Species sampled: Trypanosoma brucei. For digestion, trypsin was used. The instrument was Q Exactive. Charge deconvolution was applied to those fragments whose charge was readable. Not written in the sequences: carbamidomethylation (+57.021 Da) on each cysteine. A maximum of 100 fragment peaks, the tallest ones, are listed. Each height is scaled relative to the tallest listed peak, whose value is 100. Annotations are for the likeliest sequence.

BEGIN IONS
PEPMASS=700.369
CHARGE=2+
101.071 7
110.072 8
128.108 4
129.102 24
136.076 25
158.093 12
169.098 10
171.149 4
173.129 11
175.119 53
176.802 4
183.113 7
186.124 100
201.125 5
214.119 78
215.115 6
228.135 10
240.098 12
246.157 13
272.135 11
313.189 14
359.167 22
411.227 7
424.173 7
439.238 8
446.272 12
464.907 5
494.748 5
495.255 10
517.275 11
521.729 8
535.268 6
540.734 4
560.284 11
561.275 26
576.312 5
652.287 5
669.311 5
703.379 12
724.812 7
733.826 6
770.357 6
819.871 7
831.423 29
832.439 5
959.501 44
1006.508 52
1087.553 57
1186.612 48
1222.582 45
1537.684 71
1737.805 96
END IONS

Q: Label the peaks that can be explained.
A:
m/z 101.07: imm(Q)
m/z 158.09: y1-NH3
m/z 173.13: internal-SL-CO
m/z 175.12: y1
m/z 183.11: internal-SL-H2O
m/z 186.12: a2
m/z 201.13: internal-SL
m/z 214.12: b2
m/z 228.14: internal-VQ
m/z 246.16: y2
m/z 313.19: b3
m/z 446.27: y4
m/z 535.27: y9-H2O++
m/z 703.38: y6
m/z 831.42: y7
m/z 959.50: y8
m/z 1087.55: y9
m/z 1186.61: y10

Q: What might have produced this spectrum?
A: NVVQQQQESLAR
Chance of being right: 99%

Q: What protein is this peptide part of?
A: Chaperone protein DNAJ, putative (Tb10.70.0170, Q38AU5), residues 230 to 241.

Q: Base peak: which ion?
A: The peak at m/z 186.124 is a2: the first 2 residues (NV), charge 1+, minus CO.